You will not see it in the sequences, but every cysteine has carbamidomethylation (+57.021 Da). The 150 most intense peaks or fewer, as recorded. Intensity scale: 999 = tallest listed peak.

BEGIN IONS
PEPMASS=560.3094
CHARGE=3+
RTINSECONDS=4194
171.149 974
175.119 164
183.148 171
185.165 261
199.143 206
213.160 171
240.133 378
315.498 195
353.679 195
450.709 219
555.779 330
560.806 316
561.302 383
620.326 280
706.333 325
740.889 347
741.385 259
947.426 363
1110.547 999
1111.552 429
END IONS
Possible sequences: {"VVLEKPIGHDLESSR": "90%"}
Calculated mass: 1677.9050 Da
Precursor mass error: +0.8 ppm
Bonds covered: 5 of 14
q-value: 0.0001
Source protein: Glucose-6-phosphate 1-dehydrogenase (zwf, O68282)
Residues: 141-155
Species: Pseudomonas aeruginosa
Measured neutral mass: 1677.906 Da
Order taken from the database: L3-K5, P6-I7, G8-H9, D10-S14
Interpreted peaks:
- 175.119: y1
- 706.333: y6
- 450.709: y8++
- 1110.547: y10
- 555.779: y10++
- 740.889: y13++
- 199.143: b2
- 171.149: a2
- 185.165: VL-CO internal
- 213.160: VL internal
- 741.385: y13++ M+1
- 1111.552: y10 M+1

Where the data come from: The origin of the sample is Pseudomonas aeruginosa PAO1. Enzymatic digestion was performed using trypsin. Instrument | Q Exactive.